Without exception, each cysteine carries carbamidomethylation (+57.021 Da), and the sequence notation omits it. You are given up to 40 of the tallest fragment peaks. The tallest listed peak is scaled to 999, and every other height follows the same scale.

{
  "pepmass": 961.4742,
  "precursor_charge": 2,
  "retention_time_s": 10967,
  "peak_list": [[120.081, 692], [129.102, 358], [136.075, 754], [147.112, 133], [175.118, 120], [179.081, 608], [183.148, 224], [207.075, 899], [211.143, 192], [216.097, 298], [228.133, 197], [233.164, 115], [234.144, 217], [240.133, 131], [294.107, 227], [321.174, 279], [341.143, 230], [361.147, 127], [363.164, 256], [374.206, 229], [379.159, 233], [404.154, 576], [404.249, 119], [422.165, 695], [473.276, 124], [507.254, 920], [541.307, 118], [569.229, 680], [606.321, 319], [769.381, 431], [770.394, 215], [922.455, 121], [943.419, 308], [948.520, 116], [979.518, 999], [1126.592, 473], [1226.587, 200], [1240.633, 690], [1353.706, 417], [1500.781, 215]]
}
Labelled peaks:
y8 979.518
y4 507.254
b1 207.075
Y immonium 136.075
b3 422.165
F immonium 120.081
y10 1240.633
b4 569.229
a1 179.081
b3-H2O 404.154
y9 1126.592
y6 769.381
y11 1353.706
y1-H2O 129.102
y5 606.321
b7 943.419
int SQ 216.097
y3 321.174
int SQF 363.164
int PIY 374.206
b2 294.107
int PI-CO 183.148
y2 234.144
y12 1500.781
int IN 228.133
int PI 211.143
y1 147.112
int WSS 361.147
int PIYV 473.276
Possible peptides:
#1 [Carbamyl]-YSQFINFPIYVWSSK (near certain, 99%)
Mods: carbamylation on the N-terminus; Calculated mass: 1920.9410 Da; Share of listed intensity explained: 88%; Source protein: Endoplasmin (HSP90B1, P14625); Location: 271-285; Species: Homo sapiens; Measured neutral mass: 1920.934 Da; Residues the ladder does not order: P8-I9

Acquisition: The sample was sourced from Homo sapiens. Conditions of this sample: run type: fraction series; strain: HEK293; material: cells; dose: 1 mg peptide; fraction: 03. The protease used was trypsin. The peptide ions were fragmented by HCD.